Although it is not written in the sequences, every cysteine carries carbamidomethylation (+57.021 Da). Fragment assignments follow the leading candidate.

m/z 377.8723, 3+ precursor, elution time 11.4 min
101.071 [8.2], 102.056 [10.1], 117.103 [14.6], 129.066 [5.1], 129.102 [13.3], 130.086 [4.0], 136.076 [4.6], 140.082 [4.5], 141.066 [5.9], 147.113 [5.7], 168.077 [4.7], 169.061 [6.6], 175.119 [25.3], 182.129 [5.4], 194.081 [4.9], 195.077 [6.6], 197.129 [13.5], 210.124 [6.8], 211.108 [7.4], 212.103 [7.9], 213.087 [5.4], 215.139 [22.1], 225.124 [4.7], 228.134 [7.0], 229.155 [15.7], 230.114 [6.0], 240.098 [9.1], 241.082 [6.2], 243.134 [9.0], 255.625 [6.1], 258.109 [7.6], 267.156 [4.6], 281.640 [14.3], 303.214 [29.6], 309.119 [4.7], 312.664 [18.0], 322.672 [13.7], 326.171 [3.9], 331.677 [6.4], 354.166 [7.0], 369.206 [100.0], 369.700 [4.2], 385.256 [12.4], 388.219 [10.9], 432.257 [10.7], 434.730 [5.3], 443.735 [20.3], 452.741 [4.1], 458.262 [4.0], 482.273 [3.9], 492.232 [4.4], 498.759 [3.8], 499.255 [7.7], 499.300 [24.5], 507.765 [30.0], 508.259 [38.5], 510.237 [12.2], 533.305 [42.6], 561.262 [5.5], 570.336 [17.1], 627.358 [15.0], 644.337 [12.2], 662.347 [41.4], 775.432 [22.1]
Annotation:
- y4, 533.305
- y5, 662.347
- y8-17^2, 508.259
- y8-18^2, 507.765
- y2, 303.214
- y1, 175.119
- internal-EL-28, 215.139
- y6, 775.432
- y7-18^2, 443.735
- y5-18^2, 322.672
- y5-18, 644.337
- y6^2, 388.219
- y3, 432.257
- imm(E), 102.056
- internal-QE-18, 240.098
- internal-EL, 243.134
- imm(Q), 101.071
- internal-QE, 258.109
- b2-17, 211.108
- b2, 228.134
- b2-18, 210.124
- y5^2, 331.677
- internal-QE-28, 230.114
- internal-EL-18, 225.124
- y4^2, 267.156
- y7^2, 452.741
Peptide matches:
1. VQELETEKR, near certain
Mods: none | Molecular formula: C47H82N14O18 | Calculated monoisotopic mass: 1130.5932 Da | Intensity explained: 50% | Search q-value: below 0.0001

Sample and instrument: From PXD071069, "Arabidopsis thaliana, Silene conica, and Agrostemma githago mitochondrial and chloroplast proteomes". Experimental condition: organism: Arabidopsis thaliana; strain: Col-0; material: purified chloroplasts from rosette leaves; time: about 9 weeks after sowing; medium: potting mix, short day (10 h light); extract: PreOmics iST lysis, S-trap tryptic digest. The digest was prepared with trypsin. The peptide ions were fragmented by HCD; the mass spectrometer was Q Exactive HF.